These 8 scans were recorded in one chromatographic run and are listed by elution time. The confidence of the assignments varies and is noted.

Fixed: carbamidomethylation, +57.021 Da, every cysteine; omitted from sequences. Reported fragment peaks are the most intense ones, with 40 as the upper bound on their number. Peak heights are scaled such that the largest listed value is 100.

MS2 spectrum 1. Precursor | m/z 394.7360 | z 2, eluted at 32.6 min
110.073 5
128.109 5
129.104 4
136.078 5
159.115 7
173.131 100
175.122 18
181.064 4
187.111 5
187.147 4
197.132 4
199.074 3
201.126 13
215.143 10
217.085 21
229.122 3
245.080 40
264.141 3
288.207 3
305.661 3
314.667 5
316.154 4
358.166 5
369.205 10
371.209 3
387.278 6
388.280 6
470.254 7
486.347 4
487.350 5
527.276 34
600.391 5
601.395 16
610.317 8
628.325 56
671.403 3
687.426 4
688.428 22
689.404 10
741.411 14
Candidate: VGALDSVK, 0.60; or anything else, 0.40
Fragment ions:
110.073 5 ?
128.109 5 ?
129.104 4 a2
136.078 5 ?
159.115 7 ?
173.131 100 ?
175.122 18 ?
181.064 4 ?
187.111 5 ?
187.147 4 ?
197.132 4 ?
199.074 3 ?
201.126 13 ?
215.143 10 ?
217.085 21 ?
229.122 3 ?
245.080 40 ?
264.141 3 ?
288.207 3 ?
305.661 3 ?
314.667 5 ?
316.154 4 ?
358.166 5 ?
369.205 10 ?
371.209 3 ?
387.278 6 ?
388.280 6 ?
470.254 7 ?
486.347 4 ?
487.350 5 ?
527.276 34 ?
600.391 5 ?
601.395 16 ?
610.317 8 ?
628.325 56 ?
671.403 3 ?
687.426 4 ?
688.428 22 ?
689.404 10 ?
741.411 14 ?

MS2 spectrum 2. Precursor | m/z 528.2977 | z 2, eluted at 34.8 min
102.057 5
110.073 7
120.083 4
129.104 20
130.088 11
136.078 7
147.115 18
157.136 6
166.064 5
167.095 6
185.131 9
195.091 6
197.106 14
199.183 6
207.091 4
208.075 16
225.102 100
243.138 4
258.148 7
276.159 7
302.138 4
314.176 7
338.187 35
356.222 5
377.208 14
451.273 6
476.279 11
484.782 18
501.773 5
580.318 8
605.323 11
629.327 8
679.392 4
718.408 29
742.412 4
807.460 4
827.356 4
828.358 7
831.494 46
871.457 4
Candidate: IAELGLM(+15.99)HR, 0.90
Fragment ions:
102.057 5 Imm-E
110.073 7 Imm-H
120.083 4 ?
129.104 20 ?
130.088 11 ?
136.078 7 ?
147.115 18 ?
157.136 6 a2
166.064 5 ?
167.095 6 ?
185.131 9 b2
195.091 6 ?
197.106 14 ?
199.183 6 ?
207.091 4 ?
208.075 16 ?
225.102 100 ?
243.138 4 ?
258.148 7 ?
276.159 7 ?
302.138 4 ?
314.176 7 b3
338.187 35 ?
356.222 5 ?
377.208 14 ?
451.273 6 ?
476.279 11 ?
484.782 18 ?
501.773 5 ?
580.318 8 ?
605.323 11 ?
629.327 8 y5
679.392 4 ?
718.408 29 ?
742.412 4 y6
807.460 4 y7-CH4SO
827.356 4 ?
828.358 7 ?
831.494 46 ?
871.457 4 y7

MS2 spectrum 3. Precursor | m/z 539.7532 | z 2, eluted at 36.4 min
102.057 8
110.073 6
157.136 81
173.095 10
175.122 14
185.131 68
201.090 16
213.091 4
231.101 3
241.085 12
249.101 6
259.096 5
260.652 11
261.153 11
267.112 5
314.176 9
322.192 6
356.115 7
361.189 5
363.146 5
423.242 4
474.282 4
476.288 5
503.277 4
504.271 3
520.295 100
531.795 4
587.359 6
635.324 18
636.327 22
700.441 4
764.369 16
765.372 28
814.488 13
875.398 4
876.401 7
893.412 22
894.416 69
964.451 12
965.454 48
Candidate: FMHVEEMR, 0.60; or anything else, 0.40
Fragment ions:
102.057 8 ?
110.073 6 Imm-H
157.136 81 ?
173.095 10 ?
175.122 14 y1
185.131 68 ?
201.090 16 ?
213.091 4 ?
231.101 3 ?
241.085 12 ?
249.101 6 ?
259.096 5 ?
260.652 11 ?
261.153 11 ?
267.112 5 ?
314.176 9 ?
322.192 6 ?
356.115 7 ?
361.189 5 ?
363.146 5 ?
423.242 4 ?
474.282 4 ?
476.288 5 ?
503.277 4 ?
504.271 3 ?
520.295 100 ?
531.795 4 ?
587.359 6 ?
635.324 18 ?
636.327 22 ?
700.441 4 ?
764.369 16 ?
765.372 28 ?
814.488 13 ?
875.398 4 ?
876.401 7 ?
893.412 22 ?
894.416 69 ?
964.451 12 ?
965.454 48 ?

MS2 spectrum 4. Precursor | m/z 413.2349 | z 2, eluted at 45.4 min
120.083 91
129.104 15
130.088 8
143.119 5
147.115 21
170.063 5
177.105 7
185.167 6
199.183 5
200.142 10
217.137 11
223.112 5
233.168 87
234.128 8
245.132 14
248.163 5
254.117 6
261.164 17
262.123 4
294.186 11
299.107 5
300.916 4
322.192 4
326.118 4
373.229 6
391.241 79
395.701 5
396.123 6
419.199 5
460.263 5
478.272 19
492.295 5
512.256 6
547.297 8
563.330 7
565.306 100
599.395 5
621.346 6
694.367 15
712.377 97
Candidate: IFSSPFK, 0.99
Fragment ions:
120.083 91 Imm-F
129.104 15 y1-H2O
130.088 8 y1-NH3
143.119 5 ?
147.115 21 y1
170.063 5 ?
177.105 7 ?
185.167 6 ?
199.183 5 ?
200.142 10 ?
217.137 11 internal PF-CO
223.112 5 ?
233.168 87 a2
234.128 8 ?
245.132 14 internal PF
248.163 5 ?
254.117 6 ?
261.164 17 b2
262.123 4 ?
294.186 11 y2
299.107 5 ?
300.916 4 ?
322.192 4 ?
326.118 4 ?
373.229 6 y3-H2O
391.241 79 y3
395.701 5 ?
396.123 6 ?
419.199 5 internal FSSP
460.263 5 y4-H2O
478.272 19 y4
492.295 5 ?
512.256 6 ?
547.297 8 y5-H2O
563.330 7 ?
565.306 100 y5
599.395 5 ?
621.346 6 ?
694.367 15 y6-H2O
712.377 97 y6

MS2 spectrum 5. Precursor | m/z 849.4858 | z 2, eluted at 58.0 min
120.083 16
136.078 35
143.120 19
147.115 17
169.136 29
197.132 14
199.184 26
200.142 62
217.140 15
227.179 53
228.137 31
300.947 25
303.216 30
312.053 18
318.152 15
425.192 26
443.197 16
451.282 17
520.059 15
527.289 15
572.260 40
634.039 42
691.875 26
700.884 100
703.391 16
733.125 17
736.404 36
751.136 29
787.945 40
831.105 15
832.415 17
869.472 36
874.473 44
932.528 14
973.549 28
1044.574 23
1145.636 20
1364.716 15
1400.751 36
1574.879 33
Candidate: LLAPGTTAVTELVEQR, 0.90
Fragment ions:
120.083 16 ?
136.078 35 ?
143.120 19 ?
147.115 17 ?
169.136 29 ?
197.132 14 ?
199.184 26 a2
200.142 62 ?
217.140 15 ?
227.179 53 b2
228.137 31 ?
300.947 25 ?
303.216 30 ?
312.053 18 ?
318.152 15 ?
425.192 26 ?
443.197 16 ?
451.282 17 ?
520.059 15 ?
527.289 15 internal PGTTAV
572.260 40 ?
634.039 42 ?
691.875 26 y13-H2O++
700.884 100 y13++
703.391 16 ?
733.125 17 ?
736.404 36 y14++
751.136 29 ?
787.945 40 ?
831.105 15 ?
832.415 17 ?
869.472 36 ?
874.473 44 y7
932.528 14 ?
973.549 28 y8
1044.574 23 y9
1145.636 20 y10
1364.716 15 ?
1400.751 36 y13
1574.879 33 ?

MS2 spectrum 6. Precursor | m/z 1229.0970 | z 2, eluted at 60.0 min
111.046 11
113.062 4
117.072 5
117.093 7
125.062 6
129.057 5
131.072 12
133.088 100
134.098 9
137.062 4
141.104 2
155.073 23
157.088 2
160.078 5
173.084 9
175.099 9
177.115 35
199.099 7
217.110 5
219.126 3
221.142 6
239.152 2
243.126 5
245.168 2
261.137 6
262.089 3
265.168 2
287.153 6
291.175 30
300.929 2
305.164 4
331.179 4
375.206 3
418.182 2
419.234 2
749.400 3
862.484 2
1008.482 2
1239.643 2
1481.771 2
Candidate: NM(+15.99)GVEDNTVELDYVLGDTVMVK, 0.90
Fragment ions:
111.046 11 ?
113.062 4 ?
117.072 5 ?
117.093 7 ?
125.062 6 ?
129.057 5 ?
131.072 12 ?
133.088 100 ?
134.098 9 ?
137.062 4 ?
141.104 2 ?
155.073 23 ?
157.088 2 ?
160.078 5 ?
173.084 9 ?
175.099 9 ?
177.115 35 ?
199.099 7 ?
217.110 5 ?
219.126 3 ?
221.142 6 ?
239.152 2 ?
243.126 5 ?
245.168 2 ?
261.137 6 ?
262.089 3 b2
265.168 2 ?
287.153 6 ?
291.175 30 ?
300.929 2 ?
305.164 4 ?
331.179 4 ?
375.206 3 ?
418.182 2 b4
419.234 2 ?
749.400 3 y7
862.484 2 y8
1008.482 2 ?
1239.643 2 y11
1481.771 2 y13

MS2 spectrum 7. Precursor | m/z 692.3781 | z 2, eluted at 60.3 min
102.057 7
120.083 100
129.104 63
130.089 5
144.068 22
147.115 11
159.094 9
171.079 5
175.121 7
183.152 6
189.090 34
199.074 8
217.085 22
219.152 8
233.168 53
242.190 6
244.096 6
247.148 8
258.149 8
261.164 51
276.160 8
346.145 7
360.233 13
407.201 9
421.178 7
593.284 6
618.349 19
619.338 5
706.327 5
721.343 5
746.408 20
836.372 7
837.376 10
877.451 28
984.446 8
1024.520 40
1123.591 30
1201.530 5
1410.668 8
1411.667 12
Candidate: FIVFMQGCLLR, 0.99
Fragment ions:
102.057 7 ?
120.083 100 Imm-F
129.104 63 ?
130.089 5 ?
144.068 22 ?
147.115 11 ?
159.094 9 ?
171.079 5 ?
175.121 7 y1
183.152 6 ?
189.090 34 ?
199.074 8 ?
217.085 22 ?
219.152 8 internal VF-CO
233.168 53 a2
242.190 6 ?
244.096 6 ?
247.148 8 internal VF
258.149 8 ?
261.164 51 b2
276.160 8 ?
346.145 7 ?
360.233 13 b3
407.201 9 ?
421.178 7 ?
593.284 6 ?
618.349 19 y5
619.338 5 ?
706.327 5 ?
721.343 5 ?
746.408 20 y6
836.372 7 ?
837.376 10 ?
877.451 28 y7
984.446 8 ?
1024.520 40 y8
1123.591 30 y9
1201.530 5 ?
1410.668 8 ?
1411.667 12 ?

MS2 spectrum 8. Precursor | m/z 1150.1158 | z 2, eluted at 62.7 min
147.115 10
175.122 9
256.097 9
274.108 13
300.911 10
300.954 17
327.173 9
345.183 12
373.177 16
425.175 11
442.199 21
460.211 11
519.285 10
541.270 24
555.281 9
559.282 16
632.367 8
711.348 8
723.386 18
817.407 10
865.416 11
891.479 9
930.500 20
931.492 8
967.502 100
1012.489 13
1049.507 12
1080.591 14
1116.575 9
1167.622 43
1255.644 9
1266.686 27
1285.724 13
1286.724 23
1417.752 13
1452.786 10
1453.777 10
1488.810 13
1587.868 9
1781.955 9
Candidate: LFGAEPVLENIQLEIQTNDR, 0.60; or anything else, 0.40
Fragment ions:
147.115 10 ?
175.122 9 y1
256.097 9 ?
274.108 13 ?
300.911 10 ?
300.954 17 ?
327.173 9 ?
345.183 12 ?
373.177 16 ?
425.175 11 ?
442.199 21 ?
460.211 11 ?
519.285 10 ?
541.270 24 ?
555.281 9 ?
559.282 16 ?
632.367 8 ?
711.348 8 ?
723.386 18 ?
817.407 10 ?
865.416 11 ?
891.479 9 y15++
930.500 20 ?
931.492 8 ?
967.502 100 ?
1012.489 13 ?
1049.507 12 ?
1080.591 14 ?
1116.575 9 y9
1167.622 43 ?
1255.644 9 ?
1266.686 27 ?
1285.724 13 ?
1286.724 23 ?
1417.752 13 ?
1452.786 10 ?
1453.777 10 ?
1488.810 13 ?
1587.868 9 ?
1781.955 9 y15

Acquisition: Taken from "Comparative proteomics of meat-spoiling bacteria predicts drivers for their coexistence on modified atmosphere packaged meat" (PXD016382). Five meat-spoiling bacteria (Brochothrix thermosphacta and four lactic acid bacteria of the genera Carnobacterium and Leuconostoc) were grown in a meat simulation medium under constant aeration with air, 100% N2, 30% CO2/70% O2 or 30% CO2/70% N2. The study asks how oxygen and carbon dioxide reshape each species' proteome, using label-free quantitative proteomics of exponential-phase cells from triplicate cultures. The sample: material: bacterial cells; medium: meat simulation medium; time: exponential growth phase. Proteolytic enzyme: trypsin. Peptides were fragmented with HCD and the spectra were recorded on Q Exactive HF-X.